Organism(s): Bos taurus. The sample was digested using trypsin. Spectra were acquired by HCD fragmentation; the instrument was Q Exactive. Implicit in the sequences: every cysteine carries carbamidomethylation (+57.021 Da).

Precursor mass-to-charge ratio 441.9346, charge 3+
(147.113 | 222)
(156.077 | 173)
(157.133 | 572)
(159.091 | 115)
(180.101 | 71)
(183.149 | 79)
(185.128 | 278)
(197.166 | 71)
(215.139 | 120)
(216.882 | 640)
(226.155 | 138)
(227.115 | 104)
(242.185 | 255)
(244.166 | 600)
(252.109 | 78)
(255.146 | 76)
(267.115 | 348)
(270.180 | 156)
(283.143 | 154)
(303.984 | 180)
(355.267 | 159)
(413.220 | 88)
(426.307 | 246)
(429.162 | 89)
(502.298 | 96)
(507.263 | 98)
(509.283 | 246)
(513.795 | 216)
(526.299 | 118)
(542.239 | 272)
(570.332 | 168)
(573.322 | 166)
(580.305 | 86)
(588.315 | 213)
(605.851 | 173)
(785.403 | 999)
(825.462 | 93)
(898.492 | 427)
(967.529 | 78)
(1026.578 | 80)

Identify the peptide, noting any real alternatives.
1. LAIKLPDSEIPK - confident

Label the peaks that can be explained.
- 147.113: y(1)
- 157.133: a(2)
- 185.128: b(2)
- 226.155: y(2)-H2O
- 242.185: int. IK
- 244.166: y(2)
- 355.267: int. IKL
- 426.307: b(4)
- 429.162: int. PDSE
- 513.795: y(9)²⁺
- 570.332: y(10)²⁺
- 573.322: y(5)
- 605.851: y(11)²⁺
- 785.403: y(7)
- 898.492: y(8)
- 1026.578: y(9)